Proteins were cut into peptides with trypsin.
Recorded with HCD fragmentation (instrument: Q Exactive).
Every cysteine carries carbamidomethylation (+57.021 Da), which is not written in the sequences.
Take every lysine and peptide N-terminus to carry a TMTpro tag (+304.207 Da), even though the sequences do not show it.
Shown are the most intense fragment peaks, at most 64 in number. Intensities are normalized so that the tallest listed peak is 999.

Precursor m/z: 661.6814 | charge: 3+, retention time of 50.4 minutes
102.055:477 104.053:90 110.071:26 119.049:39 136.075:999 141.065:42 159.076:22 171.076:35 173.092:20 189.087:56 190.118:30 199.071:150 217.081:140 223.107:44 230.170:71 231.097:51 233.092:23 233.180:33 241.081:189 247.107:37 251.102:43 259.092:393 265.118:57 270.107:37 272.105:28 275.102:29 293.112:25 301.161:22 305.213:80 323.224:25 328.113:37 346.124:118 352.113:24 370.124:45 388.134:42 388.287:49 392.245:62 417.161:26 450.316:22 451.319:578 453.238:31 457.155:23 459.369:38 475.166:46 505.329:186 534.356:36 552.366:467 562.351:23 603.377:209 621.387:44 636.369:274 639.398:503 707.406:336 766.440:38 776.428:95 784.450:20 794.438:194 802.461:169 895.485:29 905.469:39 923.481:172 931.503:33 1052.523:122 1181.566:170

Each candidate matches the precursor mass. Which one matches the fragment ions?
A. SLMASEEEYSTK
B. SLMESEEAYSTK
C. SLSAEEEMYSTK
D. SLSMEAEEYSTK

A
A count of matched b and y ions gives 13 for A, 8 for B, 7 for C and 10 for D.

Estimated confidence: 99%
Explained peaks: [(451.319, "y1"), (552.366, "y2"), (639.398, "y3"), (802.461, "y4"), (931.503, "y5"), (392.245, "b1"), (505.329, "b2"), (636.369, "b3"), (707.406, "b4"), (794.438, "b5"), (923.481, "b6"), (1052.523, "b7"), (1181.566, "b8"), (534.356, "y2-H2O"), (621.387, "y3-H2O"), (784.450, "y4-H2O"), (776.428, "b5-H2O"), (905.469, "b6-H2O"), (766.440, "a5"), (895.485, "a6"), (141.065, "int. AS-H2O"), (159.076, "int. AS"), (171.076, "int. ST-H2O"), (189.087, "int. ST"), (199.071, "int. SE-H2O"), (217.081, "int. SE"), (223.107, "int. YS-CO"), (231.097, "int. EE-CO"), (233.092, "int. YS-H2O"), (241.081, "int. EE-H2O"), (251.102, "int. YS"), (259.092, "int. EE"), (265.118, "int. EY-CO"), (275.102, "int. EY-H2O"), (293.112, "int. EY"), (328.113, "int. SEE-H2O"), (346.124, "int. SEE"), (370.124, "int. EEE-H2O"), (388.134, "int. EEE"), (417.161, "int. ASEE"), (475.166, "int. SEEE"), (102.055, "Imm-E"), (104.053, "Imm-M"), (136.075, "Imm-Y"), (305.213, "cleaved tag")]